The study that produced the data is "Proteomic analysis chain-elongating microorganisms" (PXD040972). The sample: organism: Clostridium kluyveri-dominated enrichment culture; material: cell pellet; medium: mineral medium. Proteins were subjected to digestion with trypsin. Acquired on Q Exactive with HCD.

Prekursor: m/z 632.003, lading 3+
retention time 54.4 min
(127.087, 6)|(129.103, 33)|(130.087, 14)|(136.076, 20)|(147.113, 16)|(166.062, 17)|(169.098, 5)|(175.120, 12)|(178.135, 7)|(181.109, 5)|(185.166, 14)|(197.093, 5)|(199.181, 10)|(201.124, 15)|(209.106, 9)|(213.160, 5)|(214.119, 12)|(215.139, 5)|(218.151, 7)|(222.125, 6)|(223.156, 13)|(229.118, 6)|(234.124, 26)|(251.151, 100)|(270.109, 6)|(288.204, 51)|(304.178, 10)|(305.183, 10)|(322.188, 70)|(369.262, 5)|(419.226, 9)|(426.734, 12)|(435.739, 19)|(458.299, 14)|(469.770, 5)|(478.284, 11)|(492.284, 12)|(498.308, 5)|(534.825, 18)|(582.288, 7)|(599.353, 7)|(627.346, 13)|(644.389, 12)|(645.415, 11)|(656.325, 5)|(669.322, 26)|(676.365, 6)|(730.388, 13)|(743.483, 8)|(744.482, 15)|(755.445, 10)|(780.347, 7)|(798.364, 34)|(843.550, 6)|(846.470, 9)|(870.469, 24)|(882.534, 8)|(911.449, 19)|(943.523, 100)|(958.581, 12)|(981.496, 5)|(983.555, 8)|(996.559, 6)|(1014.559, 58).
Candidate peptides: {"IVREEKDLLESYNSAK": "almost certain"}
Modifications: none
Formula: C82H136N22O29
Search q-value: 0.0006
Precursor neutral mass: 1892.987 Da
Residues the ladder does not order: I1-V2
Marked peaks:
129.103 y1-H2O
130.087 y1-NH3
136.076 imm. Y
147.113 y1
185.166 a2
201.124 y2-NH3
213.160 b2
218.151 y2
305.183 y3
369.262 b3
419.226 y4
426.734 b7-H2O 2+
435.739 b7 2+
492.284 b8 2+
498.308 b4
582.288 y5
599.353 a5
627.346 b5
669.322 y6
755.445 b6
780.347 y7-H2O
798.364 y7
870.469 b7
911.449 y8
983.555 b8